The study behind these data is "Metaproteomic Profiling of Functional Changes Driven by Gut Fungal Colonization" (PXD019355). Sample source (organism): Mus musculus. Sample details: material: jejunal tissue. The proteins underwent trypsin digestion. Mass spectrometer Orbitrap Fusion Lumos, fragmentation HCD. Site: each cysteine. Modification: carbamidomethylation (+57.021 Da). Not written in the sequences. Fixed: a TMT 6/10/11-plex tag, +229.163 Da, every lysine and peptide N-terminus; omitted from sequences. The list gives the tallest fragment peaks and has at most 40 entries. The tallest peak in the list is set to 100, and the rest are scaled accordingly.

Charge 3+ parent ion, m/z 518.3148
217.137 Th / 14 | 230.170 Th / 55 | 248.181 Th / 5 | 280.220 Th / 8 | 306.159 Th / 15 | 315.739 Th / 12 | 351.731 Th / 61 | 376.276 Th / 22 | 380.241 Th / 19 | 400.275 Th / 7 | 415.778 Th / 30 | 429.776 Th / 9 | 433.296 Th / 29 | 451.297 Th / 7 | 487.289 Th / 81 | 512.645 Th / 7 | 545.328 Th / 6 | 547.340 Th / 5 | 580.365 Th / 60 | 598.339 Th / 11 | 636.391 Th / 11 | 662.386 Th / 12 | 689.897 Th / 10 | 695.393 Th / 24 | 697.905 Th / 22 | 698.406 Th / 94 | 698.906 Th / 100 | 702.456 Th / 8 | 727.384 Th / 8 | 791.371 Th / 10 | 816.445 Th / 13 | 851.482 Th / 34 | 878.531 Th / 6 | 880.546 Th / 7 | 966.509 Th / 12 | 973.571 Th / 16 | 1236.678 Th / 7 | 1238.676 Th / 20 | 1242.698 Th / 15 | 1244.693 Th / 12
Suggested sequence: KDGVDFGK
Match confidence: confident
Modified residues: only the fixed ones
Calculated monoisotopic mass: 1551.9229 Da
Error: -0.2 ppm
Intensity explained: 48%
Bond coverage: 7 of 7
Source protein: Fructose-bisphosphate aldolase B (Aldob, Q91Y97)
Location: 140-147
Measured neutral mass: 1551.923 Da
Ion assignments:
m/z 376.276: y1
m/z 433.296: y2
m/z 580.365: y3
m/z 695.393: y4
m/z 851.482: y6
m/z 966.509: y7
m/z 702.456: b2
m/z 351.731: b2²⁺
m/z 380.241: b3²⁺
m/z 429.776: b4²⁺
m/z 973.571: b5
m/z 487.289: b5²⁺
m/z 512.645: p-NH3³⁺
m/z 230.170: whole tag